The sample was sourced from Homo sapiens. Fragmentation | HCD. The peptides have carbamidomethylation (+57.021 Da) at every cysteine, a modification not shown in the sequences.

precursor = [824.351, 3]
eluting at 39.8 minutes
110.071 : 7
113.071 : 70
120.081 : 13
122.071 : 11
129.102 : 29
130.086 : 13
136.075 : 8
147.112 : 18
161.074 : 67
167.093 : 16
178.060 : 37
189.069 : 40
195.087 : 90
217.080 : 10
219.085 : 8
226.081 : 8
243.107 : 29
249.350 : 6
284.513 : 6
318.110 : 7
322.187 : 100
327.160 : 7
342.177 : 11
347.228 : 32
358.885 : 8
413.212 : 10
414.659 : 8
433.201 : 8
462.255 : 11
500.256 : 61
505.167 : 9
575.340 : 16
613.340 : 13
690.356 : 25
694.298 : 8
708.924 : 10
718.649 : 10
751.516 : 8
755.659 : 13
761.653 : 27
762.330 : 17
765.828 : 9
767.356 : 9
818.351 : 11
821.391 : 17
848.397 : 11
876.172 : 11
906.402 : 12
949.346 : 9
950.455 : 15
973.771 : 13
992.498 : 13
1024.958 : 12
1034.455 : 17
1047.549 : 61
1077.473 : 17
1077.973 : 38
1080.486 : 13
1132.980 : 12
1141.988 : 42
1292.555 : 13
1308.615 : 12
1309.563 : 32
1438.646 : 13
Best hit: GMESEEENKKDDEEMDIDTVK, probability 0.90
PTMs: none
Elemental formula: C98H159N25O45S2
Calculated mass: 2470.0363 Da
Matched intensity: 31%
Protein match: Snurportin-1 (SNUPN, O95149)
Order taken from the database: G1-M2, S4-E13, E14-M15, T19-V20
Matched peaks: 129.102 -> y1-H2O, 130.086 -> y1-NH3, 147.112 -> y1, 161.074 -> a2, 189.069 -> b2, 318.110 -> b3, 347.228 -> y3, 462.255 -> y4, 575.340 -> y5, 690.356 -> y6, 718.649 -> y18(3+), 818.351 -> p-H2O(3+), 950.455 -> y8, 1024.958 -> y17-H2O(2+), 1077.473 -> y18(2+), 1077.973 -> y18(2+) iso1, 1132.980 -> y19-H2O(2+), 1141.988 -> y19(2+)